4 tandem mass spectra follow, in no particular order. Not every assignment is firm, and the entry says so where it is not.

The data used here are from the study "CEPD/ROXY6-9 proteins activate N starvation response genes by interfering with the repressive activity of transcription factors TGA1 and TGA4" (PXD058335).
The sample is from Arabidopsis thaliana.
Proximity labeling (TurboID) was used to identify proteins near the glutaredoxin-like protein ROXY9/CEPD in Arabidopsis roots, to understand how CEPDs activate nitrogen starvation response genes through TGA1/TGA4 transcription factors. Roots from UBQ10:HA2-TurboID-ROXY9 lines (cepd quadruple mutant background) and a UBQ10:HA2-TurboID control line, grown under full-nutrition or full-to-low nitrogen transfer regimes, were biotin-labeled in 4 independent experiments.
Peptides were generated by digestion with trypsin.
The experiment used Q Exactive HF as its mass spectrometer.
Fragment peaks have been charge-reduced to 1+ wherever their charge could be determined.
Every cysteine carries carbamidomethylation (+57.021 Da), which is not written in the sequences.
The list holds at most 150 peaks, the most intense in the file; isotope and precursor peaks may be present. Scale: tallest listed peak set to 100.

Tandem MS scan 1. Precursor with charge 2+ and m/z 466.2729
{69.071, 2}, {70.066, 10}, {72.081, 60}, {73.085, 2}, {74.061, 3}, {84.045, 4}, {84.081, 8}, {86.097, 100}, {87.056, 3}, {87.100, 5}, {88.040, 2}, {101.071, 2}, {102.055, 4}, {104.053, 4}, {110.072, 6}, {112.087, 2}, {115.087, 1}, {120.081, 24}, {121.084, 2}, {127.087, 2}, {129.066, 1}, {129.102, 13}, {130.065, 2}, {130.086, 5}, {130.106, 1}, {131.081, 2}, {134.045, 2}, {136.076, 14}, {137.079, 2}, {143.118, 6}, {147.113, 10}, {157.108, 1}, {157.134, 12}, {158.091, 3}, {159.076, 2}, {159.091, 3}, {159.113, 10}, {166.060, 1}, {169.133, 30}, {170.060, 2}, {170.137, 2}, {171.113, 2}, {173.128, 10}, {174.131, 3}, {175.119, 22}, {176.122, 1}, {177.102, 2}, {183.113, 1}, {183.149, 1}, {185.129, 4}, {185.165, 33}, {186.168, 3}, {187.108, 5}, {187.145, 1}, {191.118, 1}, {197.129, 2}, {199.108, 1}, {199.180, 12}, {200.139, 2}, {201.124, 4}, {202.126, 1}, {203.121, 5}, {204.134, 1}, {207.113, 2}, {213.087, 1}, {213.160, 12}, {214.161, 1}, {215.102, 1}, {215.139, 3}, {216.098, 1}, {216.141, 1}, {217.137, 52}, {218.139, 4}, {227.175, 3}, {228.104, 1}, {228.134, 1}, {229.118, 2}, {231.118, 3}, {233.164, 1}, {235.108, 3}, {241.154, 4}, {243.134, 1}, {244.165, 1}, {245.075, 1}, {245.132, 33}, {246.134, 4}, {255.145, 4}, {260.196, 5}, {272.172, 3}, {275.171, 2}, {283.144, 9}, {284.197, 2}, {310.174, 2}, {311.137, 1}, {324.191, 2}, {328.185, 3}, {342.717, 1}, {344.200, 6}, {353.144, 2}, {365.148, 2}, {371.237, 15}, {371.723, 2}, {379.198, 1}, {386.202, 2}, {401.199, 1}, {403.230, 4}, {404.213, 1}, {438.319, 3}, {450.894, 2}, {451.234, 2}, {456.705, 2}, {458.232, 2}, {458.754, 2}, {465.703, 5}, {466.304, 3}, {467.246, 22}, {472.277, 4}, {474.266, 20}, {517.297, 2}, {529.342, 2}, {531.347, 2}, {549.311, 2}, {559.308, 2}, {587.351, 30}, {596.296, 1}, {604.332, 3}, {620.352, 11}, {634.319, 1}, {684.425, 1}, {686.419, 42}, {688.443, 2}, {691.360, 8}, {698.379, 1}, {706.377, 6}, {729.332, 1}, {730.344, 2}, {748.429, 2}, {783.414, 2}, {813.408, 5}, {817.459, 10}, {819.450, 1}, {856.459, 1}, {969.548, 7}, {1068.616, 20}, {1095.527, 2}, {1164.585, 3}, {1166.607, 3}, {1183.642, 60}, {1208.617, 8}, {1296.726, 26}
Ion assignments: 175.12 y1+; 403.23 y3+; 474.27 y4+; 587.35 y5+; 686.42 y6+; 817.46 y7+; 245.13 b2+; 344.20 b3+; 157.11 y1-H2O+; 158.09 y1-NH3+; 386.20 y3-NH3+; 217.14 a2+; 157.13 int(LA-CO); 185.13 int(LA); 185.17 int(VL-CO); 201.12 int(ID-CO); 203.12 int(MV-CO); 213.16 int(VL); 229.12 int(ID); 231.12 int(MV); 284.20 int(VLA); 72.08 imm(V); 86.10 imm(L/I); 88.04 imm(D); 104.05 imm(M); 112.09 imm(R-NH3); 73.09 imm(V) isotope; 87.10 imm(L/I) isotope; 176.12 y1+ isotope; 186.17 int(VL-CO) isotope; 202.13 int(ID-CO) isotope; 214.16 int(VL) isotope; 218.14 a2+ isotope; 246.13 b2+ isotope
Putative peptide: IMVLAIDR selected as M+1 (highly likely)
Monoisotopic mass: 929.5368 Da

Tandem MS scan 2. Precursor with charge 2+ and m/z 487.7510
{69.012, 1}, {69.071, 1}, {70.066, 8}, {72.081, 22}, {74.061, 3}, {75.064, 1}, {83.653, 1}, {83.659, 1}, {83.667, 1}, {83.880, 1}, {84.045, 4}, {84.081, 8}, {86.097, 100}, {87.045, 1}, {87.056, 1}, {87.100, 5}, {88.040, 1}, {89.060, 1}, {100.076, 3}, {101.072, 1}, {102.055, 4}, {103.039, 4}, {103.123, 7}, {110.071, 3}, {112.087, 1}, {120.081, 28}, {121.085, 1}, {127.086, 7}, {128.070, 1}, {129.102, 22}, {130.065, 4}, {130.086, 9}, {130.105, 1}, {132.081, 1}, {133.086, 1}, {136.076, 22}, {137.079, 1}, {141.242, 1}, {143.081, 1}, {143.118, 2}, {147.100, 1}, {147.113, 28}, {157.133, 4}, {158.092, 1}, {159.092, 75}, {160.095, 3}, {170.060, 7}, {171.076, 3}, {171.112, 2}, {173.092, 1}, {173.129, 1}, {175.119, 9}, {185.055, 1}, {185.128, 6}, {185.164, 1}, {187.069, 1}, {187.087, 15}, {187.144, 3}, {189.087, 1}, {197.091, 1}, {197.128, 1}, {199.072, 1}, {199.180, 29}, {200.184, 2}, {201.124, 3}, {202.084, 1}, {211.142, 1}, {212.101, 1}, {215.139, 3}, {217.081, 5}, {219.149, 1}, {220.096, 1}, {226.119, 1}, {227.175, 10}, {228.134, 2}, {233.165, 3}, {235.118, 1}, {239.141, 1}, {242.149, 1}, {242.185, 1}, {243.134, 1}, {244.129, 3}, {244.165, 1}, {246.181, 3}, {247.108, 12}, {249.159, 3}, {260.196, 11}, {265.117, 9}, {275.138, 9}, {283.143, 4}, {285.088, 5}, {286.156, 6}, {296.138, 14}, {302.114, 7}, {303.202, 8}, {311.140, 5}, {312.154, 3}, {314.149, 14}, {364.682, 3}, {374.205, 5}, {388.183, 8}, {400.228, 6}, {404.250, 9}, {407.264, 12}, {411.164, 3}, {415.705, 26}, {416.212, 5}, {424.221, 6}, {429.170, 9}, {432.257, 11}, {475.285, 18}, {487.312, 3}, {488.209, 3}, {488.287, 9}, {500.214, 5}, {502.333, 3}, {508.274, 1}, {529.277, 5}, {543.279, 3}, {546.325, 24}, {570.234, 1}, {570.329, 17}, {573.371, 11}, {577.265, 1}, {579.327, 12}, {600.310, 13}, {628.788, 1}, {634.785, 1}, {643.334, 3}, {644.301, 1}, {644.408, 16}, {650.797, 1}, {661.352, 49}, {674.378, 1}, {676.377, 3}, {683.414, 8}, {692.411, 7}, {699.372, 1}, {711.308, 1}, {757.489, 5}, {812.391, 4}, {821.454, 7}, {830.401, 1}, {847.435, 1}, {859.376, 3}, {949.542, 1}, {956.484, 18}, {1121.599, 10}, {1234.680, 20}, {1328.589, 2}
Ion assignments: 147.11 y1+; 246.18 y2+; 303.20 y3+; 404.25 y4+; 475.29 y5+; 546.33 y6+; 661.35 y7+; 847.44 y8+; 424.22 y8++; 128.07 b1+; 314.15 b2+; 500.21 b4+; 129.10 y1-H2O+; 130.09 y1-NH3+; 643.33 y7-H2O+; 830.40 y8-NH3+; 415.71 y8-NH3++; 296.14 b2-H2O+; 411.16 b3-H2O+; 711.31 b7-H2O+; 100.08 a1+; 286.16 a2+; 226.12 int(AAT-H2O); 244.13 int(AAT); 72.08 imm(V); 74.06 imm(T); 84.08 imm(K-NH3); 88.04 imm(D); 159.09 imm(W); 130.11 y1-H2O+ isotope; 160.10 imm(W) isotope
Putative peptide: [Formyl]-VWDAATGVK (more likely than not)

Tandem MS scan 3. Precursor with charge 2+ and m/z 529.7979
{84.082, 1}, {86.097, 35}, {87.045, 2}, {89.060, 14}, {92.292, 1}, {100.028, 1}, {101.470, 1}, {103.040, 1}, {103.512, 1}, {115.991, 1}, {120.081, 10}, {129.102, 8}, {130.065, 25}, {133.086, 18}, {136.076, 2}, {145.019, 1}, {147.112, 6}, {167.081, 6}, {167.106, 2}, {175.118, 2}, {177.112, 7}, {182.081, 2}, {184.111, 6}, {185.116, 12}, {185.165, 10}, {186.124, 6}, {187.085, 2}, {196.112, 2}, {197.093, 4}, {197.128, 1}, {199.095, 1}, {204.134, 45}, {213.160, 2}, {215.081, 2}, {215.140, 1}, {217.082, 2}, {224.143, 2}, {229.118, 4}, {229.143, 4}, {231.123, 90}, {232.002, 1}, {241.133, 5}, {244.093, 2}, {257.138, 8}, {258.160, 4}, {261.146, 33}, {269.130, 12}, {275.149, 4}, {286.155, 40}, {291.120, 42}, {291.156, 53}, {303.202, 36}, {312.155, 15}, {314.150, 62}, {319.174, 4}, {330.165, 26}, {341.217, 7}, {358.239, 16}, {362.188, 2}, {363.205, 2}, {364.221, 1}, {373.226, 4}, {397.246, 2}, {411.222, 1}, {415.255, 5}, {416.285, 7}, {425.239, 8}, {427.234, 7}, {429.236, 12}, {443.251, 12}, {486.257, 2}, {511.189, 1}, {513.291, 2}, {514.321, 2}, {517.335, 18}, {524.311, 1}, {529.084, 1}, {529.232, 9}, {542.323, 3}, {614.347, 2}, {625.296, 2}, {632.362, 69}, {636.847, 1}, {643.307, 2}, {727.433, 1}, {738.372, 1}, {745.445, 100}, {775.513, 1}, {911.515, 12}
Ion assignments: 147.11 y1+; 204.13 y2+; 303.20 y3+; 416.29 y4+; 517.34 y5+; 632.36 y6+; 745.45 y7+; 373.23 y7++; 215.08 b1+; 314.15 b2+; 427.23 b3+; 643.31 b5+; 129.10 y1-H2O+; 186.12 y2-H2O+; 614.35 y6-H2O+; 727.43 y7-H2O+; 364.22 y7-H2O++; 625.30 b5-H2O+; 187.09 a1+; 286.16 a2+; 185.17 int(VI-CO); 197.13 int(TI-H2O); 213.16 int(VI); 215.14 int(TI); 217.08 int(DT); 229.12 int(ID); 312.16 int(IDT-H2O); 330.17 int(IDT); 429.24 int(VIDT); 443.25 int(IDTI); 84.08 imm(K-NH3); 86.10 imm(L/I)
Putative peptide: [Formyl]-WVIDTIVGK (highly likely)
Monoisotopic mass: 1057.5808 Da

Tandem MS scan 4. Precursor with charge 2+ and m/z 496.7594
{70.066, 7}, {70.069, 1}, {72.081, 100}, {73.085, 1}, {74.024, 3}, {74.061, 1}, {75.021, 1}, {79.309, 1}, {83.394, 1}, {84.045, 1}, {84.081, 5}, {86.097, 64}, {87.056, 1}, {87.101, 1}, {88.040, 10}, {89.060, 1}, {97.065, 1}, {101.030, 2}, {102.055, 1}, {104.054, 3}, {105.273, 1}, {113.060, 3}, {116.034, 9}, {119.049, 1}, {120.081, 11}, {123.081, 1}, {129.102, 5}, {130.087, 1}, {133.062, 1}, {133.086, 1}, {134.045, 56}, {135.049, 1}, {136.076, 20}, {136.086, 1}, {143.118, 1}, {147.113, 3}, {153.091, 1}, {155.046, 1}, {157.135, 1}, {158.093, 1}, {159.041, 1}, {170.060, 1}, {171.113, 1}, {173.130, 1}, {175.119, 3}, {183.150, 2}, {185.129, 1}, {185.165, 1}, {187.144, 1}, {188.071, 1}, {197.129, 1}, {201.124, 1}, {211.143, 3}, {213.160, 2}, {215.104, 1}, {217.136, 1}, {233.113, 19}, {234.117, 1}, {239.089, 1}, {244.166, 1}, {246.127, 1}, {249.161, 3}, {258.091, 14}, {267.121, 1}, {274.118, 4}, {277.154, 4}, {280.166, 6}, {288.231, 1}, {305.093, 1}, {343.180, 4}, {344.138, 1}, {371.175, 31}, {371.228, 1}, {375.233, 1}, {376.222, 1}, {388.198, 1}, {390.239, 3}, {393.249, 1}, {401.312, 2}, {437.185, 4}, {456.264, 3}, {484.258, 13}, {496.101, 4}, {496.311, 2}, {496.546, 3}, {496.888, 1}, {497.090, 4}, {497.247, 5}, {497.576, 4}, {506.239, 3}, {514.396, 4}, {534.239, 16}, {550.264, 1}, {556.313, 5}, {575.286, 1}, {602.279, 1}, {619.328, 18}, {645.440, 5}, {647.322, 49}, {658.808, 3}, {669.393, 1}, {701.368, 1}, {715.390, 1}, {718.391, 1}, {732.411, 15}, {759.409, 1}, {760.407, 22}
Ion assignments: 134.05 y1+; 233.11 y2+; 211.14 b2+; 371.18 b3+; 484.26 b4+; 647.32 b5+; 760.41 b6+; 116.03 y1-H2O+; 215.10 y2-H2O+; 183.15 a2+; 343.18 a3+; 456.26 a4+; 619.33 a5+; 732.41 a6+; 185.17 int(LV-CO); 213.16 int(LV); 249.16 int(IY-CO); 258.09 int(PC); 277.15 int(IY); 376.22 int(YLV); 390.24 int(IYL); 437.19 int(CIY); 534.24 int(PCIY); 70.07 imm(P); 72.08 imm(V); 86.10 imm(L/I); 88.04 imm(D); 136.08 imm(Y); 73.09 imm(V) isotope; 87.10 imm(L/I) isotope; 135.05 y1+ isotope; 234.12 y2+ isotope
Putative peptide: LPCIYLVD (highly likely)
Monoisotopic mass: 991.5049 Da | Termini: one end was not made by the enzyme